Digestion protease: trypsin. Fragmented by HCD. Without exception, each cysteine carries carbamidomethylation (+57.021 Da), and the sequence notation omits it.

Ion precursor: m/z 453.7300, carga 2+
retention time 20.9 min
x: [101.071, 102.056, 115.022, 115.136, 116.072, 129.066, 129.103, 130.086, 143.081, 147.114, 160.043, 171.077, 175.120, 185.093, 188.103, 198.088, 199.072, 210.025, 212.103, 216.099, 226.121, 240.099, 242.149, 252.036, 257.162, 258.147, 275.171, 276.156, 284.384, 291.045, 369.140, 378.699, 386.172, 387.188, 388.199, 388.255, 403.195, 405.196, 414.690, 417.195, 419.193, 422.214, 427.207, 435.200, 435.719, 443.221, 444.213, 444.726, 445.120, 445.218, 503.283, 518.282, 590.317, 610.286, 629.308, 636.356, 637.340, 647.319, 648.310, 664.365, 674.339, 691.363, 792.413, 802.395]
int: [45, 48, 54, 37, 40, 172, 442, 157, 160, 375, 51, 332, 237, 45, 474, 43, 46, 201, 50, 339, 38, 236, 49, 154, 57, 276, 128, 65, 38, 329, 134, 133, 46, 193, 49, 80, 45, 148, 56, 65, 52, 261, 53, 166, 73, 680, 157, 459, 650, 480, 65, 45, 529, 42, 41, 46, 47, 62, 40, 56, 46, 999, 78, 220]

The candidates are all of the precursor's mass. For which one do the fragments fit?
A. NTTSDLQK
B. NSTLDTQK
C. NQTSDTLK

Candidate A: NTTSDLQK.

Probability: 0.99
Peak identities:
691.363: y6
590.317: y5
445.218: precursor-NH3++
188.103: a2
444.726: precursor-H2O++
129.103: y1-H2O
147.114: y1
216.099: b2
258.147: y2-NH3
444.213: SDLQ internal
130.086: y1-NH3
275.171: y2
388.255: y3
792.413: y7
503.283: y4
257.162: y2-H2O
242.149: LQ internal
388.199: y7-NH3++
386.172: b4-H2O
199.072: b2-NH3
674.339: y6-NH3
101.071: Q immonium
198.088: b2-H2O